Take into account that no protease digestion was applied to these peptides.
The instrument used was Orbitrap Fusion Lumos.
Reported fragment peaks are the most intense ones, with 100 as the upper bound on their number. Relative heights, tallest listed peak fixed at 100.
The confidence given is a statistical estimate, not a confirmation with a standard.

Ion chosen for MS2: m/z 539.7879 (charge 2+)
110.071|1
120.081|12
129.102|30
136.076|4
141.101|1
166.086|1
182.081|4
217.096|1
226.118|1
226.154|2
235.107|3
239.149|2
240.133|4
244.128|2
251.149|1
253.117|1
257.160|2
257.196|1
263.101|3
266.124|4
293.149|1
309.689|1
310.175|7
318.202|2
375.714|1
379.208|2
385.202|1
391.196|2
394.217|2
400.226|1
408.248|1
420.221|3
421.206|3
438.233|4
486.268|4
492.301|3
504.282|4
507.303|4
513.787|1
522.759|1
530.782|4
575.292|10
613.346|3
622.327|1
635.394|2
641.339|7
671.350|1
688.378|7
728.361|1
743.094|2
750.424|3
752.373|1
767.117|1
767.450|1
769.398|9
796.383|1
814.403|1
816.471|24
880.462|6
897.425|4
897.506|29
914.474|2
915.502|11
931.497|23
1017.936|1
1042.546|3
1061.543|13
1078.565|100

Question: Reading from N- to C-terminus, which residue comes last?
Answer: Y (tyrosine).

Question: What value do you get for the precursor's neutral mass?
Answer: First m/z − 1.00728, then × 2: 1077.561 Da.

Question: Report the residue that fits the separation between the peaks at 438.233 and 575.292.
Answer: The separation is 137.059, consistent with histidine (H) at residue mass 137.059.

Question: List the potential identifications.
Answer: FDKLHQKY
Estimated confidence: almost certain
Not ruled out: -

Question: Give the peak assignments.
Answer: imm H at 110.071, imm F at 120.081, imm Y at 136.076, y1+ at 182.081, a2+ at 235.107, b4-NH3++ at 244.128, internal LH at 251.149, internal QK at 257.160, b2+ at 263.101, internal HQ at 266.124, y2-NH3+ at 293.149, y2+ at 310.175, internal LHQ at 379.208, b6++ at 385.202, b3+ at 391.196, internal HQK at 394.217, y6-NH3++ at 400.226, y3-H2O+ at 420.221, y3-NH3+ at 421.206, y3+ at 438.233, b4-H2O+ at 486.268, b4+ at 504.282, internal KLHQ at 507.303, parent-H2O++ at 530.782, y4+ at 575.292, a5+ at 613.346, b5+ at 641.339, y5-NH3+ at 671.350, y5+ at 688.378, b6-NH3+ at 752.373, b6+ at 769.398, y6+ at 816.471, b7-NH3+ at 880.462, y7-NH3+ at 914.474, y7+ at 931.497, parent+ at 1078.565

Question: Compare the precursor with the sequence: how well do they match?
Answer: Compared with the calculated m/z (539.7876), the error amounts to +0.5 ppm.

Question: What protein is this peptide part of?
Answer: Holliday junction recognition protein (HJURP, Q8NCD3, Homo sapiens), residues 584 to 591.